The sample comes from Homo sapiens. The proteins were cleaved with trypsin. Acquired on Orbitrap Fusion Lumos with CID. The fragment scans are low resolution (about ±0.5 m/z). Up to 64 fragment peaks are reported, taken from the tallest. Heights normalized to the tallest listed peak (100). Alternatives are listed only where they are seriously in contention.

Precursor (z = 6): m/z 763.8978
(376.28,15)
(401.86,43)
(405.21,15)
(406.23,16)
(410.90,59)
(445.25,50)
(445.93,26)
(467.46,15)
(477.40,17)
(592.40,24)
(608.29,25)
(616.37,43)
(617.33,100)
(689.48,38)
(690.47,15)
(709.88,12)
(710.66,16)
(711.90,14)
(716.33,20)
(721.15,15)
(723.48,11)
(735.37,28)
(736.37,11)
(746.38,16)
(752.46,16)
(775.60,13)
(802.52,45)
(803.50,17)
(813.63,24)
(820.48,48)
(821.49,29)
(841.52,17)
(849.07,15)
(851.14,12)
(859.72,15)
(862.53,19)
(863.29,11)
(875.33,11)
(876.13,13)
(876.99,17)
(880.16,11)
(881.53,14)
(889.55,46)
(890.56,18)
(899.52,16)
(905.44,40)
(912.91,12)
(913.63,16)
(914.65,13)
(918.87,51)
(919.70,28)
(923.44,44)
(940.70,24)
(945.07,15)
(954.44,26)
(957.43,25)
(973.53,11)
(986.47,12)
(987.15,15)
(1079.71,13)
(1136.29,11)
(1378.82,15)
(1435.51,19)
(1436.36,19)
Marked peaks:
376.28  y1
477.40  y2
592.40  y3
723.48  y4
820.48  y5
410.90  y5(2+)
467.46  y6(2+)
859.72  y13(2+)
689.48  b5
802.52  b6
401.86  b6(2+)
889.55  b7
986.47  b8
709.88  y10(2+) or b12(2+)
690.47  b5 iso1
803.50  b6 iso1
821.49  y5 iso1
890.56  b7 iso1
Proposed peptide: [+229.1629]-VFVGGLSPDTSEEQIK[+229.1629]EYFGAFGEIENIELPMDTK[+229.1629] with an M+1 precursor
Confidence in the match: fair, 80%
Alternative assignments: [+229.1629]-VFVGGLSPDTSEEQIK[+229.1629]EYFGAFGEIEN[+0.9840]IELPMDTK[+229.1629], speculative, 5%
From protein: Heterogeneous nuclear ribonucleoprotein D-like (HNRNPDL, O14979); Location: 235-269; Organism: Homo sapiens; Neutral mass: 4577.343 Da (M+1 peak)